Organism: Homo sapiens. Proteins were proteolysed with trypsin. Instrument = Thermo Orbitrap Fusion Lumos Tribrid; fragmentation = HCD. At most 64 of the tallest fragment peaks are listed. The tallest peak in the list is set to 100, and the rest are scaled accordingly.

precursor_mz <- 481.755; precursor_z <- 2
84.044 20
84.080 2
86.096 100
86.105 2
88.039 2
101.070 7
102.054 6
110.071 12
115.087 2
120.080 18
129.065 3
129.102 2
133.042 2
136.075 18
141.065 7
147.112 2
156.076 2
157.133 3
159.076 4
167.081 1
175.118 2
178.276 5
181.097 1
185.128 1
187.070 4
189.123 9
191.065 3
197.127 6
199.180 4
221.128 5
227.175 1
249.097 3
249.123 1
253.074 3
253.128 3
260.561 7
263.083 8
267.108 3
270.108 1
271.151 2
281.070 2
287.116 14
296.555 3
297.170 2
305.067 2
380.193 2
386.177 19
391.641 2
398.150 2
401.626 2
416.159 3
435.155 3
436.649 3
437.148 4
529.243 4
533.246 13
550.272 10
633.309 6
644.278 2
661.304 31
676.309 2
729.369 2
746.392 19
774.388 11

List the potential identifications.
RNDFQLIG
Estimated confidence: 90%
Lower-ranked matches: none close

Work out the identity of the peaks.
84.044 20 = immonium Q-NH3
84.080 2 = unassigned
86.096 100 = immonium L/I
86.105 2 = unassigned
88.039 2 = immonium D
101.070 7 = immonium Q
102.054 6 = unassigned
110.071 12 = unassigned
115.087 2 = unassigned
120.080 18 = immonium F
129.065 3 = unassigned
129.102 2 = unassigned
133.042 2 = unassigned
136.075 18 = unassigned
141.065 7 = unassigned
147.112 2 = unassigned
156.076 2 = unassigned
157.133 3 = unassigned
159.076 4 = unassigned
167.081 1 = unassigned
175.118 2 = unassigned
178.276 5 = unassigned
181.097 1 = unassigned
185.128 1 = unassigned
187.070 4 = unassigned
189.123 9 = y(2)
191.065 3 = unassigned
197.127 6 = unassigned
199.180 4 = int LI-CO
221.128 5 = unassigned
227.175 1 = int LI
249.097 3 = unassigned
249.123 1 = unassigned
253.074 3 = unassigned
253.128 3 = unassigned
260.561 7 = unassigned
263.083 8 = unassigned
267.108 3 = unassigned
270.108 1 = unassigned
271.151 2 = b(2)
281.070 2 = unassigned
287.116 14 = unassigned
296.555 3 = unassigned
297.170 2 = unassigned
305.067 2 = unassigned
380.193 2 = unassigned
386.177 19 = b(3)
391.641 2 = unassigned
398.150 2 = unassigned
401.626 2 = unassigned
416.159 3 = unassigned
435.155 3 = unassigned
436.649 3 = unassigned
437.148 4 = unassigned
529.243 4 = unassigned
533.246 13 = b(4)
550.272 10 = unassigned
633.309 6 = a(5)
644.278 2 = b(5)-NH3
661.304 31 = b(5)
676.309 2 = unassigned
729.369 2 = unassigned
746.392 19 = a(6)
774.388 11 = b(6)